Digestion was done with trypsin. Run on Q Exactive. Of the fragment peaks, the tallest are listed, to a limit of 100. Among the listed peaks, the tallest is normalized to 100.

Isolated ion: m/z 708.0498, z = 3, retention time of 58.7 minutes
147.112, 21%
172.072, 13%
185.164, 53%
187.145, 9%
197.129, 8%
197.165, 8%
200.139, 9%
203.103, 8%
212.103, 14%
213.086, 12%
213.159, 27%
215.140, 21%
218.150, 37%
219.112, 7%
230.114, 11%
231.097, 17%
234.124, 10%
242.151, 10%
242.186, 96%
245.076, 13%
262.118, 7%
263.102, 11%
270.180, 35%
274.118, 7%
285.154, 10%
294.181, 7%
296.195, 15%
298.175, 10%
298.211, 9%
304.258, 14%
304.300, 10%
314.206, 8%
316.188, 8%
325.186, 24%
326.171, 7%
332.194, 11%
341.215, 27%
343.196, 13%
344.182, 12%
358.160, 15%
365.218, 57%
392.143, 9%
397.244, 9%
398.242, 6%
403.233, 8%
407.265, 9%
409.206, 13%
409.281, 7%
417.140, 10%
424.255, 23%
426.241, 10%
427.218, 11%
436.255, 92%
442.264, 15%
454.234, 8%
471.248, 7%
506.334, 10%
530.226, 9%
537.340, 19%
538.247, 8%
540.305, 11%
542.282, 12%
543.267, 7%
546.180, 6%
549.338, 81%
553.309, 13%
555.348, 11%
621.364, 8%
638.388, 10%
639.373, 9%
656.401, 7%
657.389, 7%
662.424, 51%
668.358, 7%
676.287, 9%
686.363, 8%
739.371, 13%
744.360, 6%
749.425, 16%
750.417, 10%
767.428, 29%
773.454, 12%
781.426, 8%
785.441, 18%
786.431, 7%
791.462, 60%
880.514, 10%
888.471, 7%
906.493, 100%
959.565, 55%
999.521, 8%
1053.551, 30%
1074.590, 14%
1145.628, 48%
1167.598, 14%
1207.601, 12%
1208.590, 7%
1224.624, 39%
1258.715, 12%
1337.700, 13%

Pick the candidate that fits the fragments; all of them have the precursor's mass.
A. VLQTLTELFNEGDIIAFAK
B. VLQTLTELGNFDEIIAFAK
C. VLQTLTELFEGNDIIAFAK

B, sequence VLQTLTELGNFDEIIAFAK.

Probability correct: 99%
Peak identities: y1 (147.112); y2 (218.150); y3 (365.218); y4 (436.255); y5 (549.338); y6 (662.424); y7 (791.462); y8 (906.493); y9 (1053.551); y10 (1167.598); y11 (1224.624); y12 (1337.700); b2 (213.159); b3 (341.215); b4 (442.264); b5 (555.348); b6 (656.401); b7 (785.441); y2-H2O (200.139); y7-H2O (773.454); y8-H2O (888.471); y11-NH3 (1207.601); b4-H2O (424.255); b5-H2O (537.340); b6-H2O (638.388); b6-NH3 (639.373); b7-H2O (767.428); b8-H2O (880.514); a2 (185.164); int GN (172.072); int TL-CO (187.145); int TL-H2O (197.129); int TE-CO (203.103); int QT-H2O (212.103); int TE-H2O (213.086); int TL (215.140); int AF (219.112); int QT (230.114); int TE (231.097); int NF-CO (234.124); int LQ (242.151); int DE (245.076); int NF (262.118); int FD (263.102); int LGN (285.154); int TLT-H2O (298.175); int IIA (298.211); int TLT (316.188); int LQT-H2O (325.186); int LTE-H2O (326.171); int IAF (332.194); int LQT (343.196); int LTE (344.182); int DEI (358.160); int FDE (392.143); int IAFA (403.233)